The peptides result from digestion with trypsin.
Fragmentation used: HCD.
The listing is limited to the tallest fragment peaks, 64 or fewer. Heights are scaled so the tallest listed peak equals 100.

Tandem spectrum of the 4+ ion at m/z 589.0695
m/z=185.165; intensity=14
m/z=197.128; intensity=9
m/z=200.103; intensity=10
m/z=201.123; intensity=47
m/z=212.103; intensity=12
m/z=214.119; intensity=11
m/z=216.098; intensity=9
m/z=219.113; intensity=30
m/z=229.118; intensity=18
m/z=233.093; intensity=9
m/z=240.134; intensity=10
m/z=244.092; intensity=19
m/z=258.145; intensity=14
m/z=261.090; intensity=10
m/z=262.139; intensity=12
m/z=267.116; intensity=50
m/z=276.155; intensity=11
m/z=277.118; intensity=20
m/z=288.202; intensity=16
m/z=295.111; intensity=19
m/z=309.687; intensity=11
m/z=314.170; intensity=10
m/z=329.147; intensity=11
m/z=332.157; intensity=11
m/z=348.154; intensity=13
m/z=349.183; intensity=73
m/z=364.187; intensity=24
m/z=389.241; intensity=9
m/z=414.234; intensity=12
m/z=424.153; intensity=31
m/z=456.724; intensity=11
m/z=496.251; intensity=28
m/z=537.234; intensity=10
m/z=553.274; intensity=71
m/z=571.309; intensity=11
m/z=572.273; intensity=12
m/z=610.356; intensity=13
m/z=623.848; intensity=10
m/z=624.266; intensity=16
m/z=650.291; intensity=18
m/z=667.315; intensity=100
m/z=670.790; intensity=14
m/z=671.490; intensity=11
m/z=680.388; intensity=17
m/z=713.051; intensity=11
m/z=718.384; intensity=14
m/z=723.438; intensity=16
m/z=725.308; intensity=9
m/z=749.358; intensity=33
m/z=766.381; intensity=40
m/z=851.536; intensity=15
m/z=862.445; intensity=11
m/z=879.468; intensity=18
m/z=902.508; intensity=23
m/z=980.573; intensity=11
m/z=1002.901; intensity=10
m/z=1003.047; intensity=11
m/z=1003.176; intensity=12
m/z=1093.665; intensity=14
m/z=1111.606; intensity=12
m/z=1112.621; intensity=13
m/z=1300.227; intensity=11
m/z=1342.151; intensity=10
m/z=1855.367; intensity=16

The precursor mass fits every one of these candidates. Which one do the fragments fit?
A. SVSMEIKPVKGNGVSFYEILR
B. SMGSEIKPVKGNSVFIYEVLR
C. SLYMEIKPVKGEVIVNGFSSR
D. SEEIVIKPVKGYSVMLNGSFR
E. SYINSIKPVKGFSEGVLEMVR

C
Matched b and y ions by option: 1 for A, 1 for B, 12 for C, 0 for D and 1 for E.

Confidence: 99%
Fragment annotation: y3 (349.183), y4 (496.251), y5 (553.274), y6 (667.315), y7 (766.381), y8 (879.468), y19+++ (718.384), b2 (201.123), b3 (364.187), b5 (624.266), b11++ (623.848), b18++ (1003.047), y3-NH3 (332.157), y6-NH3 (650.291), y7-NH3 (749.358), y8-NH3 (862.445), int PV (197.128), int VN (214.119), int EV (229.118), int ME-CO (233.093), int ME (261.090), int YM-CO (267.116), int YM (295.111), int VKGE (414.234), int YME (424.153), int LYME (537.234), int PVKGEV (610.356)